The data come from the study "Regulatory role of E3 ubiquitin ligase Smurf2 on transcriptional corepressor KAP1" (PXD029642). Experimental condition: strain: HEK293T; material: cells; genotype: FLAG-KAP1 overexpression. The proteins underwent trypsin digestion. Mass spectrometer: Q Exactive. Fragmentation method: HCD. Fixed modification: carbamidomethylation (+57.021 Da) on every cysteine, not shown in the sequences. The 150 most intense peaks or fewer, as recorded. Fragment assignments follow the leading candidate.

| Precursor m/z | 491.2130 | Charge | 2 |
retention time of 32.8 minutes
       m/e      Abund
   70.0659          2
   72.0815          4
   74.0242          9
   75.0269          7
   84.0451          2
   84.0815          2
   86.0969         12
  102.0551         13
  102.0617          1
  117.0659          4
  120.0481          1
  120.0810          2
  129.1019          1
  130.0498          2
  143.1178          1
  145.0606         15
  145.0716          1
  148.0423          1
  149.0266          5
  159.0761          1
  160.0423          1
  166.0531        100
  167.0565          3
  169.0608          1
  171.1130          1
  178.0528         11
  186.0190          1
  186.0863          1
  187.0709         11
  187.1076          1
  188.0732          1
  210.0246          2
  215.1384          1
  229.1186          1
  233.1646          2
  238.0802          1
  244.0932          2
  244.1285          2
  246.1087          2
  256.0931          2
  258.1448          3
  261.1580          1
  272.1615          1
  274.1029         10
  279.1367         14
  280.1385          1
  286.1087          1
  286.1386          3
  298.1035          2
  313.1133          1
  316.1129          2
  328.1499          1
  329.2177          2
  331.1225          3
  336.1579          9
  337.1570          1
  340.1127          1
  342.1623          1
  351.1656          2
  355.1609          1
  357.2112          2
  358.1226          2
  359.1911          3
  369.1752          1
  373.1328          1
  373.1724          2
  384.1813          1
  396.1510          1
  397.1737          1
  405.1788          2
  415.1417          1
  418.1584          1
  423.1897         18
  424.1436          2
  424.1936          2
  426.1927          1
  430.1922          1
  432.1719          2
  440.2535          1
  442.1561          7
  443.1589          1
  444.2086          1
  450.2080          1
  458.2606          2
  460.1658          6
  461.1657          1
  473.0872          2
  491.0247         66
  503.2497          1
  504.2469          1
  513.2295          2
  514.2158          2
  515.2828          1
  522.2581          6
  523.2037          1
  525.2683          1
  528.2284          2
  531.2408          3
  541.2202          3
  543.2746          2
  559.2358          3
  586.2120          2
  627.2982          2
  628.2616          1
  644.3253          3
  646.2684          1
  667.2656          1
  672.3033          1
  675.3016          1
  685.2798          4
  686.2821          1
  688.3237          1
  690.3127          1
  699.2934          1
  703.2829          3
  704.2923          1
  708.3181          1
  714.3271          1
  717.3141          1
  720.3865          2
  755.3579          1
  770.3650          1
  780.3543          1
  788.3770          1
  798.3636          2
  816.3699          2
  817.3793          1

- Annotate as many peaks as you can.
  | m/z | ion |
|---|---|
| 72.0815 | imm. V |
| 84.0451 | imm. E-H2O |
| 86.0969 | imm. L/I |
| 102.0551 | imm. E |
| 117.0659 | a2+ |
| 143.1178 | internal GL-CO |
| 145.0606 | b2+ |
| 148.0423 | y1-H2O+ |
| 159.0761 | internal GE-CO |
| 166.0531 | y1+ |
| 167.0565 | y1+ M+1 |
| 169.0608 | internal GE-H2O |
| 171.1130 | internal GL |
| 187.0709 | internal GE |
| 187.1076 | internal VS |
| 188.0732 | internal GE M+1 |
| 215.1384 | y2-CH4SO+ |
| 229.1186 | internal EV |
| 244.0932 | internal GEG |
| 244.1285 | internal VSG |
| 246.1087 | a3+ |
| 256.0931 | b3-H2O+ |
| 258.1448 | internal SGL |
| 272.1615 | y3-CH4SO+ |
| 274.1029 | b3+ |
| 279.1367 | y2+ |
| 280.1385 | y2+ M+1 |
| 286.1386 | internal GEV |
| 298.1035 | internal EGE-H2O |
| 313.1133 | b4-H2O+ |
| 316.1129 | internal EGE |
| 331.1225 | b4+ |
| 336.1579 | y3+ |
| 357.2112 | internal VSGL |
| 359.1911 | y4-CH4SO+ |
| 373.1328 | internal GEGE |
| 373.1724 | internal GEVS |
| 405.1788 | y4-H2O+ |
| 423.1897 | y4+ |
| 424.1936 | y4+ M+1 |
| 432.1719 | a5+ |
| 442.1561 | b5-H2O+ |
| 443.1589 | b5-H2O+ M+1 |
| 458.2606 | y5-CH4SO+ |
| 460.1658 | b5+ |
| 461.1657 | b5+ M+1 |
| 504.2469 | y5-H2O+ |
| 522.2581 | y5+ |
| 531.2408 | a6+ |
| 541.2202 | b6-H2O+ |
| 559.2358 | b6+ |
| 628.2616 | b7-H2O+ |
| 644.3253 | y7-CH4SO+ |
| 646.2684 | b7+ |
| 685.2798 | b8-H2O+ |
| 686.2821 | b8-H2O+ M+1 |
| 690.3127 | y7-H2O+ |
| 703.2829 | b8+ |
| 704.2923 | b8+ M+1 |
| 708.3181 | y7+ |
| 788.3770 | a9+ |
| 798.3636 | b9-H2O+ |
| 816.3699 | b9+ |
| 817.3793 | b9+ M+1 |

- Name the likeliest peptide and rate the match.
  SGEGEVSGLM[+15.9949]
Confidence: 0.99